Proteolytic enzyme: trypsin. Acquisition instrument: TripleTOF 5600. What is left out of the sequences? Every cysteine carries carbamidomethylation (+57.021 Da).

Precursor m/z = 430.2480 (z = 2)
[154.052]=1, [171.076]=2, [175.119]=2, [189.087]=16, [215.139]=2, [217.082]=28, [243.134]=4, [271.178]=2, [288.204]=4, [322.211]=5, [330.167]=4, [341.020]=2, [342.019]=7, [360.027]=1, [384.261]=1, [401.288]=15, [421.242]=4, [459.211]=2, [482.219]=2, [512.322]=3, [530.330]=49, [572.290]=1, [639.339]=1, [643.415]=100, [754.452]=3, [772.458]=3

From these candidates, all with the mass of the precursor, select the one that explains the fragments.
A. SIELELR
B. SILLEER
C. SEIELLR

Option C. The b and y ions that match come to 6 for A, 2 for B and 11 for C.

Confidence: 99%
Annotation:
| m/z | ion |
|---|---|
| 175.12 | y1 |
| 288.20 | y2 |
| 401.29 | y3 |
| 530.33 | y4 |
| 643.42 | y5 |
| 322.21 | y5++ |
| 772.46 | y6 |
| 217.08 | b2 |
| 330.17 | b3 |
| 459.21 | b4 |
| 572.29 | b5 |
| 271.18 | y2-NH3 |
| 384.26 | y3-NH3 |
| 512.32 | y4-H2O |
| 754.45 | y6-H2O |
| 189.09 | a2 |
| 421.24 | precursor-H2O++ |
| 215.14 | int EI-CO |
| 243.13 | int EI |